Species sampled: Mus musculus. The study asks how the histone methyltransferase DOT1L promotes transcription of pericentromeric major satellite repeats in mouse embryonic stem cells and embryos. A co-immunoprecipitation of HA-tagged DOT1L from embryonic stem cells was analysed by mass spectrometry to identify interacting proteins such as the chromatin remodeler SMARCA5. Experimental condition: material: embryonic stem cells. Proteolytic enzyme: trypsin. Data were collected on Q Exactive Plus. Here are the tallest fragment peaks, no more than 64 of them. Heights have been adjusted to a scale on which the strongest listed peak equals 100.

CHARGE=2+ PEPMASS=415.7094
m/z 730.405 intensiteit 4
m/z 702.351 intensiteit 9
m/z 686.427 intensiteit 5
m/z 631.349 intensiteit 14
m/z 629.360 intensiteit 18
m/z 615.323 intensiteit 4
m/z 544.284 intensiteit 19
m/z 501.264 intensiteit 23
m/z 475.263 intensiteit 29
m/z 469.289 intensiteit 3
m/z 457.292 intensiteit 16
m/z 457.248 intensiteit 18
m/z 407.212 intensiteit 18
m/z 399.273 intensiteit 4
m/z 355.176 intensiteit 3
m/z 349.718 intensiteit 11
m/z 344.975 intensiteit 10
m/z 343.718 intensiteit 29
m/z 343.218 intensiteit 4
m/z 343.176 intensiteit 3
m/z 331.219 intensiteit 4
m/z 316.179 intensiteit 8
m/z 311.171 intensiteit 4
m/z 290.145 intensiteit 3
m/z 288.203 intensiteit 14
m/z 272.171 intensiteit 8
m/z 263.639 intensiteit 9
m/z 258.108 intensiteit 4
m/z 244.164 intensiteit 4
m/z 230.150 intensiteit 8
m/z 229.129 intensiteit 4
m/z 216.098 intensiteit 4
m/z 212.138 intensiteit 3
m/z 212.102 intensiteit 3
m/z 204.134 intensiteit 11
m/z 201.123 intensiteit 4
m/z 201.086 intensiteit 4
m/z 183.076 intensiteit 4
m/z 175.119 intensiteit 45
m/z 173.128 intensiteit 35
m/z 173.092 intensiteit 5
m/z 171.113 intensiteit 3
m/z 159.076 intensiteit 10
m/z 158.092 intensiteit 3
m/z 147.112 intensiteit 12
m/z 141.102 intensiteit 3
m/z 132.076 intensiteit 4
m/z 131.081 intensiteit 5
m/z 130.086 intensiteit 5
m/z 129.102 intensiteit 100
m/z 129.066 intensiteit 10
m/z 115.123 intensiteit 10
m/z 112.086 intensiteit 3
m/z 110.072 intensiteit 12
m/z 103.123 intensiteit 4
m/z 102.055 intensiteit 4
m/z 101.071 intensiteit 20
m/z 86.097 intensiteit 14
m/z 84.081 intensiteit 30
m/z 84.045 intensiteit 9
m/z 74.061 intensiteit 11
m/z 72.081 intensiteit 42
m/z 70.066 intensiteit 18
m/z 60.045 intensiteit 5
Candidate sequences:
1) GASASPQGR (confidence 98%)
PTMs: none; Chemical formula: C32H55N13O13; Calculated mass: 829.4042 Da; Precursor error: +0.0 ppm; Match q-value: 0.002; From protein: Serine/arginine repetitive matrix protein 1 (Srrm1, Q52KI8); Organism: Mus musculus; Neutral mass: 829.404 Da; Order taken from the database: G1-A2, P6-G8
Peaks accounted for: y(1) 175.119, y(4) 457.248, y(4)^2+ 229.129, y(5) 544.284, y(6) 615.323, y(7) 702.351, b(2) 129.066, b(3) 216.098, y(1)-NH3 158.092, y(3)-NH3 343.176, y(5)-H2O^2+ 263.639, a(2) 101.071, Imm-S 60.045, Imm-P 70.066, Imm-Q-NH3 84.045, Imm-R-NH3 112.086